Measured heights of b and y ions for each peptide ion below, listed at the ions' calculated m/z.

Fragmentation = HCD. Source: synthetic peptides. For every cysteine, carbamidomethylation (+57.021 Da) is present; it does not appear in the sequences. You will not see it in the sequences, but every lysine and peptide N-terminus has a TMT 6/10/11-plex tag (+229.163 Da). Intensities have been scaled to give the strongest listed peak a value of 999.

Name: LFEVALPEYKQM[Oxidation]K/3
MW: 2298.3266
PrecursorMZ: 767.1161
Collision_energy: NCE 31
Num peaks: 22
343.254 764 b1
376.276 176 y1
490.323 294 b2
504.817 59 y4^2
523.311 59 y2
586.349 411 y5^2
619.365 588 b3
651.370 176 y3
699.397 881 y7^2
718.434 529 b4
755.939 235 y8^2
789.471 823 b5
791.457 294 y9^2
824.989 294 b10^2
840.992 294 y10^2
889.019 235 b11^2
902.555 999 b6
905.513 176 y11^2
962.536 118 b12^2
979.047 529 y12^2
1128.650 235 b8
1397.786 294 y7

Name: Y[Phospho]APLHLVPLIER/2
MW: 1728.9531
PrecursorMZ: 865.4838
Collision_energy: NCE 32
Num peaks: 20
175.119 659 y1
304.162 90 y2
417.246 100 y3
473.200 460 b1
502.762 100 b6^2
544.237 569 b2
552.296 200 b7^2
627.382 999 y5
657.365 100 b9^2
713.907 60 b10^2
726.451 320 y6
754.374 310 b4
839.535 310 y7
891.433 260 b5
976.594 290 y8
1004.517 290 b6
1103.585 609 b7
1186.731 430 y10
1257.768 160 y11
1555.849 110 b11

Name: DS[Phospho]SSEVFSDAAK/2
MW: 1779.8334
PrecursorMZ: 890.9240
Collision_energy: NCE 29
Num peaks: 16
345.197 490 b1
376.276 639 y1
447.313 160 y2
512.195 190 b2
518.350 999 y3
633.377 140 y4
720.409 270 y5
815.302 110 b5
867.477 430 y6
914.371 160 b6
966.546 210 y7
1061.439 90 b7
1095.588 130 y8
1182.620 100 y9
1263.498 190 b9
1269.652 370 y10

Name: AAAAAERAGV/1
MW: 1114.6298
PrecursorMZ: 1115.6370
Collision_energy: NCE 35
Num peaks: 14
301.207 310 b1
372.244 619 b2
402.246 619 y4
443.282 709 b3
514.319 999 b4
531.289 70 y5
585.356 679 b5
602.326 80 y6
673.363 100 y7
714.398 629 b6
744.400 90 y8
815.437 80 y9
870.500 340 b7
998.558 130 b9

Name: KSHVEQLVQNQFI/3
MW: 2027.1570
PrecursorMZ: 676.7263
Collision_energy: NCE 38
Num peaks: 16
132.102 30 y1
279.170 100 y2
294.218 10 b1^2
406.263 110 b3^2
455.797 100 b4^2
520.319 280 b5^2
584.348 999 b6^2
587.428 20 b1
640.890 869 b7^2
690.424 400 b8^2
754.453 140 b9^2
811.475 80 b10^2
875.504 20 b11^2
910.587 10 b4
1039.630 20 b5
1167.689 10 b6

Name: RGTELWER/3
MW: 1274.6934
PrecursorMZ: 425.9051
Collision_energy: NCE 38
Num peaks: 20
175.119 999 y1
193.639 128 b1^2
222.150 51 b2^2
245.624 13 y3^2
272.674 38 b3^2
304.162 295 y2
337.195 871 b4^2
386.271 26 b1
393.737 333 b5^2
486.777 243 b6^2
490.241 704 y3
544.340 13 b3
551.298 179 b7^2
603.325 320 y4
673.383 141 b4
732.367 64 y5
786.467 115 b5
833.415 26 y6
890.437 64 y7
972.546 13 b6

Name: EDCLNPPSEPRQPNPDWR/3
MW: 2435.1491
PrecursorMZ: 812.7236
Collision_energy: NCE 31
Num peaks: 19
175.119 65 y1
344.164 33 y5^2
359.213 33 b1
361.198 982 y2
474.240 82 b2
583.297 229 y9^2
634.270 33 b3
747.354 49 b4
784.374 49 y6
788.387 65 y13^2
861.397 246 b5
912.432 16 y7
932.446 49 b14^2
981.966 82 y16^2
1038.486 999 b16^2
1039.479 295 y17^2
1131.526 33 b17^2
1142.535 16 b8
1271.578 115 b9

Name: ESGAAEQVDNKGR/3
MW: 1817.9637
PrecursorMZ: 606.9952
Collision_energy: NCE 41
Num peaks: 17
175.119 460 y1
352.224 999 y4^2
359.213 350 b1
503.266 130 b3
523.301 240 y7^2
574.303 629 b4
645.341 679 b5
687.370 280 y11^2
703.441 230 y4
730.886 500 y12^2
774.383 759 b6
818.468 110 y5
822.933 240 b12^2
902.442 400 b7
917.537 90 y6
1116.537 290 b9
1174.638 90 y8